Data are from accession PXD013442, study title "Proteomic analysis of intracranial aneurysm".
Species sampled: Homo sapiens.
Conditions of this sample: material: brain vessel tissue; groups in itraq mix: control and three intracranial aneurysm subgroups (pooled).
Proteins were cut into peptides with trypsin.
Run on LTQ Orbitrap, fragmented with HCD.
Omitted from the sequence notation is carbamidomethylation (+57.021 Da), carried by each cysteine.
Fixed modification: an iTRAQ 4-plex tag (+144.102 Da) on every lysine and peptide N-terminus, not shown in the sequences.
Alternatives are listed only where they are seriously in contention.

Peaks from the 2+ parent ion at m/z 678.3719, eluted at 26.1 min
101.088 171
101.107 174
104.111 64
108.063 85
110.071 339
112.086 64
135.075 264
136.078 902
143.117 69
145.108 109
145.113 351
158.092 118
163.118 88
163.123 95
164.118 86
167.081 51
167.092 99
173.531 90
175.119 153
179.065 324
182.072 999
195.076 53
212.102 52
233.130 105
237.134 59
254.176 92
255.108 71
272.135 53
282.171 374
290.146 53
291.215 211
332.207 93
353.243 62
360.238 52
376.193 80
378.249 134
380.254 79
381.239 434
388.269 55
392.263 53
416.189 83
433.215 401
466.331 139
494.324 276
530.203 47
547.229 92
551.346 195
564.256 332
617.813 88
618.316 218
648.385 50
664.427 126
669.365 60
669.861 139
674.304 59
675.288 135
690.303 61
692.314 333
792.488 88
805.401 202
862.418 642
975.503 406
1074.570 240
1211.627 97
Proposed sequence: HVIGLQMGSNR
How sure: 99%
Explained intensity: 51%
Protein match: Transgelin (TAGLN, Q01995)
Organism: Homo sapiens
Observed mass: 1354.729 Da
Residues whose order the peaks leave open: S9-N10
Interpreted peaks: 862.42 (y8), 381.24 (b2), 975.50 (y9), 433.22 (y4), 282.17 (b1), 110.07 (imm H), 692.31 (y6), 564.26 (y5), 494.32 (b3), 1074.57 (y10), 805.40 (y7), 551.35 (b4), 175.12 (y1), 466.33 (a3), 669.86 (precursor-NH3^2), 675.29 (y6-NH3), 664.43 (b5), 158.09 (y1-NH3), 145.11 (whole tag), 254.18 (a1), 547.23 (y5-NH3), 792.49 (b6), 416.19 (y4-NH3), 376.19 (y3), 112.09 (imm R-NH3), 353.24 (a2), 669.37 (precursor-H2O^2), 674.30 (y6-H2O), 272.14 (y2-NH3)